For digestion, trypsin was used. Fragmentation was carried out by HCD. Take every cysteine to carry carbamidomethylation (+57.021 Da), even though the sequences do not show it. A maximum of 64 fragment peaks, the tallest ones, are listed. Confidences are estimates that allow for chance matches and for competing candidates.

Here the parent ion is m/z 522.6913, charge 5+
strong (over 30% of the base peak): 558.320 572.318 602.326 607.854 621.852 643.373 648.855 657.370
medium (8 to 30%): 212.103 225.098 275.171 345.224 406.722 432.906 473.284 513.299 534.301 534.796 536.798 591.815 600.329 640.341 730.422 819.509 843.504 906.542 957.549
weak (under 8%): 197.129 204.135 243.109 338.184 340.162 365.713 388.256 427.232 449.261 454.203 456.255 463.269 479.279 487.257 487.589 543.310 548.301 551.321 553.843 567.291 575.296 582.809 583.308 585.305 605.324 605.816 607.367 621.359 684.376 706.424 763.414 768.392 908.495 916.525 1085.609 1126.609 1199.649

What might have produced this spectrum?
#1 AREEGIRLFAVAPNQNLKEQGLR (firm)

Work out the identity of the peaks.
{"y3": 345.224, "y4": 473.284, "y5": 602.326, "y6": 730.422, "y6(2+)": 365.713, "y7": 843.504, "y8": 957.549, "y8(2+)": 479.279, "y9": 1085.609, "y9(2+)": 543.310, "y10": 1199.649, "y10(2+)": 600.329, "y11(2+)": 648.855, "y11(3+)": 432.906, "y12(2+)": 684.376, "b7(2+)": 406.722, "b8(2+)": 463.269, "b9(2+)": 536.798, "b10(2+)": 572.318, "b11(2+)": 621.852, "b12(2+)": 657.370, "y4-NH3": 456.255, "y5-NH3": 585.305, "y9-H2O(2+)": 534.301, "y9-NH3(2+)": 534.796, "y10-NH3(2+)": 591.815, "y11-NH3(2+)": 640.341, "b3-NH3": 340.162, "b8-NH3": 908.495, "b10-NH3": 1126.609, "int PN": 212.103, "int NQ": 243.109, "int PNQN": 454.203, "int PNQNL": 567.291}

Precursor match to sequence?
The deviation from the calculated m/z of 522.6912 is +0.1 ppm.

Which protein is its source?
Collagen alpha-2(VI) chain (COL6A2, P12110), residues 180 to 202.

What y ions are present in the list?
y3, y4, y5, y6, y7, y8, y9, y10, y11 and y12.

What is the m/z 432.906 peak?
That peak, m/z 432.906, is y11(3+): the last 11 residues (PNQNLKEQGLR), charge 3+.